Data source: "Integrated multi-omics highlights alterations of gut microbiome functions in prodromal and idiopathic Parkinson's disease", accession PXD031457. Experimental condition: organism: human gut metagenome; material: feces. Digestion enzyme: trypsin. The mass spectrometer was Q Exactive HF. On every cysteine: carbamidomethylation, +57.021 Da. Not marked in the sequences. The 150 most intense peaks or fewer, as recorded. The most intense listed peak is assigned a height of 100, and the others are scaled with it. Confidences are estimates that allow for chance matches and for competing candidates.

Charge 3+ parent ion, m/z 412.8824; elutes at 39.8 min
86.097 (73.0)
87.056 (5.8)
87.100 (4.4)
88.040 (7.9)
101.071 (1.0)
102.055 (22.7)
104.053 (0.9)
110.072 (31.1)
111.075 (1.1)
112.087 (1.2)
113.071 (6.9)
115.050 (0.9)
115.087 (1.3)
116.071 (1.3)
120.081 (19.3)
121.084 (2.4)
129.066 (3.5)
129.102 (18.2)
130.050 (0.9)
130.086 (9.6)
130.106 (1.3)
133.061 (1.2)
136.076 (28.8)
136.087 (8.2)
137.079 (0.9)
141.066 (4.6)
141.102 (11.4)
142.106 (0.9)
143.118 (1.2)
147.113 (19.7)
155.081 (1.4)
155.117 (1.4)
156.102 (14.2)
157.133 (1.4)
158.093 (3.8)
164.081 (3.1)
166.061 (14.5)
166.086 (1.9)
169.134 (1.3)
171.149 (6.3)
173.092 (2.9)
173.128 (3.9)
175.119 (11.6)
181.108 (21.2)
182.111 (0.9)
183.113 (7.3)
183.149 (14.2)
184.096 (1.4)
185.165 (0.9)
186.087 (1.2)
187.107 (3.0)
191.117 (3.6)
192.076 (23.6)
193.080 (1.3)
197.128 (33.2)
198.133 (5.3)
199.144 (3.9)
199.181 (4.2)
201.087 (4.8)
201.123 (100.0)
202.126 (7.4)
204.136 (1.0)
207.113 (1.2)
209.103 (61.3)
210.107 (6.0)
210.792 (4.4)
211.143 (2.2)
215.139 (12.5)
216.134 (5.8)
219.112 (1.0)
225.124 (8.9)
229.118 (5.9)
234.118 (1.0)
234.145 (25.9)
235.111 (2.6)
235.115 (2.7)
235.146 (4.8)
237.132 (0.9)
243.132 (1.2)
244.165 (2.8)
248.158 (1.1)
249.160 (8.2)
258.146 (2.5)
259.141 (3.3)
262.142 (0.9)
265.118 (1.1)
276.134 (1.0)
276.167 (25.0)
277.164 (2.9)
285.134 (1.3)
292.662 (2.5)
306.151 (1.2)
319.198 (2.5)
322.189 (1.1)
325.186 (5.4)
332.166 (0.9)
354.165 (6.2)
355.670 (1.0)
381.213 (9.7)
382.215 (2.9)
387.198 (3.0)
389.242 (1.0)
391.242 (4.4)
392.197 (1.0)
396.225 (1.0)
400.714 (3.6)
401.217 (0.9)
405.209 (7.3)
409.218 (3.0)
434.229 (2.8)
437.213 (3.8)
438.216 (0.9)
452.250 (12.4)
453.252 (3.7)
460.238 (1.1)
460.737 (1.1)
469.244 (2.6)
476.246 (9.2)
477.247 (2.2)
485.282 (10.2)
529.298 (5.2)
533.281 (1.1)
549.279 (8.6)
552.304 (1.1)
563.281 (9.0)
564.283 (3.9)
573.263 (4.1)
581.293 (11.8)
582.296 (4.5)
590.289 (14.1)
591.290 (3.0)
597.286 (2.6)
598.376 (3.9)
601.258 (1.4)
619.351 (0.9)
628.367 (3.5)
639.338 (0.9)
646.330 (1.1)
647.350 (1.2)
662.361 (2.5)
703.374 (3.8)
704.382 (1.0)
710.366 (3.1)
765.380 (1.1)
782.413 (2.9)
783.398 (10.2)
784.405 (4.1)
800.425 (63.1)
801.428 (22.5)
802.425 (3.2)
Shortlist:
1. DIAHPINAETR, probability 0.99
Chemical formula: C52H85N17O18 | Monoisotopic mass: 1235.6258 Da | Error: -0.4 ppm | Share of listed intensity explained: 55% | Cleavages seen: 9 of 10 | Measured neutral mass: 1235.625 Da | Residues the ladder does not order: D1-I2
Peak assignments:
86.097	L/I immonium
87.056	N immonium
87.100	L/I immonium isotope
88.040	a1
102.055	E immonium
110.072	H immonium
111.075	H immonium isotope
112.087	R-NH3 immonium
158.093	y1-NH3
173.092	internal AE-CO
175.119	y1
181.108	internal AH-CO
182.111	internal AH-CO isotope
183.149	internal PI-CO
186.087	internal NA
201.087	internal AE
201.123	a2
202.126	a2 isotope
209.103	internal AH
210.107	internal AH isotope
211.143	internal PI
219.112	b4²⁺
229.118	b2
235.115	internal HP
259.141	y2-NH3
276.167	y2
306.151	internal AHP
322.189	internal IAH
325.186	internal PIN
387.198	y3-H2O
396.225	internal PINA
400.714	y7²⁺
401.217	y7²⁺ isotope
405.209	y3
409.218	a4
437.213	b4
438.216	b4 isotope
460.238	y8-H2O²⁺
460.737	y8-NH3²⁺
469.244	y8²⁺
476.246	y4
477.247	y4 isotope
552.304	y10-H2O²⁺
573.263	y5-NH3
590.289	y5
591.290	y5 isotope
619.351	a6
647.350	b6
703.374	y6
704.382	y6 isotope
782.413	y7-H2O
783.398	y7-NH3
784.405	y7-NH3 isotope
800.425	y7
801.428	y7 isotope
802.425	y7 2nd isotope